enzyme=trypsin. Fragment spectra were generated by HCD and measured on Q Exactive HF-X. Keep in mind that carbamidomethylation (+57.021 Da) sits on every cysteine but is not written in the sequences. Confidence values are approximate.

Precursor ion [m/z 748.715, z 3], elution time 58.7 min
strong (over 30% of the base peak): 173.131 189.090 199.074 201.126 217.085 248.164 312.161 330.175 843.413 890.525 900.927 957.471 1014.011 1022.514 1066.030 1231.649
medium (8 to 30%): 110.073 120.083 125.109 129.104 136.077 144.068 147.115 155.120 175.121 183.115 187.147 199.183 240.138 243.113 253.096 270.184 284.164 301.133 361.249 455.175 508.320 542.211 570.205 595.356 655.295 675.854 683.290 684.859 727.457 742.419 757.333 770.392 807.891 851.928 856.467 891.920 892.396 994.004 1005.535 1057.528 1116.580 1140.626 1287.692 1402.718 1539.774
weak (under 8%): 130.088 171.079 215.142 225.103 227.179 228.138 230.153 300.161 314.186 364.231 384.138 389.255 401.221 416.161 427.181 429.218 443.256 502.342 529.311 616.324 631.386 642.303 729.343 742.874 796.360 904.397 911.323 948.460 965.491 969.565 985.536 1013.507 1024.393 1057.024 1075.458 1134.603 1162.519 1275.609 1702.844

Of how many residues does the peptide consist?
21 residues.

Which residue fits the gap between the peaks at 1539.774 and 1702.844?
Difference 163.070, in line with tyrosine (Y) (residue mass 163.063).

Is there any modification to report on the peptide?
No modification to report.

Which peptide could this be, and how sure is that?
LSGGGAVYHDFGNLNFSFLTK (0.99)

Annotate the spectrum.
y1 (147.115); y2 (248.164); y3 (361.249); y4 (508.320); y5 (595.356); y6 (742.419); y7 (856.467); y10 (1140.626); y11 (1287.692); y12 (1402.718); y13 (1539.774); y13(2+) (770.392); y14 (1702.844); y14(2+) (851.928); y17(2+) (965.491); y18(2+) (994.004); y19(2+) (1022.514); y20(2+) (1066.030); b2 (201.126); y1-H2O (129.104); y1-NH3 (130.088); y14-NH3(2+) (843.413); y19-H2O(2+) (1013.507); y20-H2O(2+) (1057.024); b2-H2O (183.115); b3-H2O (240.138); a2 (173.131); a3 (230.153); internal GAV (228.138); internal GGGA (243.113); internal YHD (416.161); imm(H) (110.073); imm(F) (120.083); imm(Y) (136.077); y20-H2O(2+)+i (1057.528)
Likely co-fragmented peptide: DTLLDAMDHPEDYPQLTIR, 3+, precursor 748.37. Ions: y1 (175.121); b2 (217.085); y3 (389.255); b4 (443.256); y4 (502.342); y6 (727.457); y7 (890.525); y10 (1231.649)